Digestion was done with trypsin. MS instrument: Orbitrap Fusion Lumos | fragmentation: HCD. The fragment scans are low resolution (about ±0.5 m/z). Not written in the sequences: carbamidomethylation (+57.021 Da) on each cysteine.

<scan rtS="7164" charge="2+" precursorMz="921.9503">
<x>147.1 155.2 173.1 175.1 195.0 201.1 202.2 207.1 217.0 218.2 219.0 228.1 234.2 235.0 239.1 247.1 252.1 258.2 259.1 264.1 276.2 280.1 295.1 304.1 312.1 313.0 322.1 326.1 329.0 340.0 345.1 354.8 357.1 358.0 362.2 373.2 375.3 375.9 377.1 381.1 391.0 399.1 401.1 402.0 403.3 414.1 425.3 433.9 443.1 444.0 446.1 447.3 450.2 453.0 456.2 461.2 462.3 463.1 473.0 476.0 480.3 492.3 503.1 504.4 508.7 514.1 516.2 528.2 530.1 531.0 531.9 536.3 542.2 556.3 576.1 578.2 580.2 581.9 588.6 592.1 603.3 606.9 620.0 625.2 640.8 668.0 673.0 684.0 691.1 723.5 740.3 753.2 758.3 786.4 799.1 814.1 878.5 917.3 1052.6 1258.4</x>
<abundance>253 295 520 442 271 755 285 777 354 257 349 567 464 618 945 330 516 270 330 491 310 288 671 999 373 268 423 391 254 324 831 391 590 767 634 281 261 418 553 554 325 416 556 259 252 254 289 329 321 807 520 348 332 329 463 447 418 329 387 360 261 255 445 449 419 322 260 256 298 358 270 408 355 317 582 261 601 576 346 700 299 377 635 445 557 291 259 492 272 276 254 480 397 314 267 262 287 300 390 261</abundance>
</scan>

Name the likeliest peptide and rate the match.
SFSLNELEAEFDVQSK (99%)

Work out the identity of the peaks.
y1 at 147.1, a2 at 207.1, y2 at 234.2, b2 at 235.0, b3-18 at 304.1, b3 at 322.1, y3 at 362.2, y4 at 461.2, y5 at 576.1, y6 at 723.5, y15^2 at 878.5, y9 at 1052.6

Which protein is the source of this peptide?
Uncharacterized protein ORF126 (ORF126, F1D1E9, Vibrio phage), residues 63 to 78.

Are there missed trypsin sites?
None present.

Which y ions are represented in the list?
y1, y2, y3, y4, y5, y6, y9 and y15.

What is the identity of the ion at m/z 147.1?
The ion y1 accounts for m/z 147.1: the last residue (K), charge 1+.